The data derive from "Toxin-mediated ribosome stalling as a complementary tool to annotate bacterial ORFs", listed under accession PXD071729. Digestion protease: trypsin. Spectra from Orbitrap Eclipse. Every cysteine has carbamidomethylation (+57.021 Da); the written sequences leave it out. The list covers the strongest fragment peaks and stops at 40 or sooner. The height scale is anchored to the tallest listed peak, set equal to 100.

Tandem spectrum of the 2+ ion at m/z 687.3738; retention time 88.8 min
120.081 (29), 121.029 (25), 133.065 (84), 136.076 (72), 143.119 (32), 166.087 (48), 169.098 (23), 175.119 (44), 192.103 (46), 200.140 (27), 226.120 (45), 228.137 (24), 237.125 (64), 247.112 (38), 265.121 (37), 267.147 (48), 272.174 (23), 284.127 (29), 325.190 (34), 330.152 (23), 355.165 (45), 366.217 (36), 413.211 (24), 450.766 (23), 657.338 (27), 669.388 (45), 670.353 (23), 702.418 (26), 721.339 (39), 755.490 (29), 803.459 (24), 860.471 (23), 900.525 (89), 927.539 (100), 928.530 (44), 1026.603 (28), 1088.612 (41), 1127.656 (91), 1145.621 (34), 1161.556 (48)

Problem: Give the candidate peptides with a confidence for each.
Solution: VM[+15.9949]TVGDAVSLLPR 90%

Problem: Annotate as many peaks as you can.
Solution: 927.539 is y9, 1127.656 is y11, 175.119 is y1, 247.112 is b2, 755.490 is y7, 1026.603 is y10, 272.174 is y2, 330.152 is b3-H2O

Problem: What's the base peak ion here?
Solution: The peak at m/z 927.539 belongs to y9, i.e. the last 9 residues (GDAVSLLPR), charge 1+.